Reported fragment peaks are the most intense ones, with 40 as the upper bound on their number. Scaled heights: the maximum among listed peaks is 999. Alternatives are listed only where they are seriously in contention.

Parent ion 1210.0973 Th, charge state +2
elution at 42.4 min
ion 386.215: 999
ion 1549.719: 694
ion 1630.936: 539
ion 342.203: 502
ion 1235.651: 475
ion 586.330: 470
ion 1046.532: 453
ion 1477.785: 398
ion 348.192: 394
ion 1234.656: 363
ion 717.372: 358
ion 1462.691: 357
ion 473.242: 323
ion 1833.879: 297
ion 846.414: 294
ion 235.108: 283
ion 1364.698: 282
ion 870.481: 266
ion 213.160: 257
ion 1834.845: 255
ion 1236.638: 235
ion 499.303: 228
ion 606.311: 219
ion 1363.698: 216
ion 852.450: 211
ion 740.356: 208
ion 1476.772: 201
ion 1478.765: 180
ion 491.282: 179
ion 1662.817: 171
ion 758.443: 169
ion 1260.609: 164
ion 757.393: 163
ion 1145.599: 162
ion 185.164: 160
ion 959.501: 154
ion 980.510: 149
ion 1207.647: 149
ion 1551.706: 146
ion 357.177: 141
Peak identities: 491.282 = y5 | 606.311 = y6 +D | 852.450 = y8 +FV | 980.510 = y9 +Q | 1207.647 = y11 +NL | 235.108 = b2 +SF | 348.192 = b3 +I | 1549.719 = b13-H2O
Proposed peptides: {"SFILNTEDYENLQFVDGSISK": "90%"}
Calculated mass: 2418.1591 Da; Precursor mass error: +8.7 ppm; Cleavages seen: 7 of 20; Source protein: Outer membrane protein beta-barrel domain-containing protein (Celly_2292, F0RGC1); Taxon: Cellulophaga lytica; Observed mass: 2418.180 Da; Order taken from the database: S1-F2, L4-E10, N11-L12, F14-V15, G17-K21

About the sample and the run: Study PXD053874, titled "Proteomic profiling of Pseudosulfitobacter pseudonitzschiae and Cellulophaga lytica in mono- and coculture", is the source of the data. Organisms in this study: Cellulophaga lytica and Pseudosulfitobacter pseudonitzschiae. Digestion enzyme: trypsin. Spectra were recorded on Orbitrap Exploris 480 using HCD fragmentation.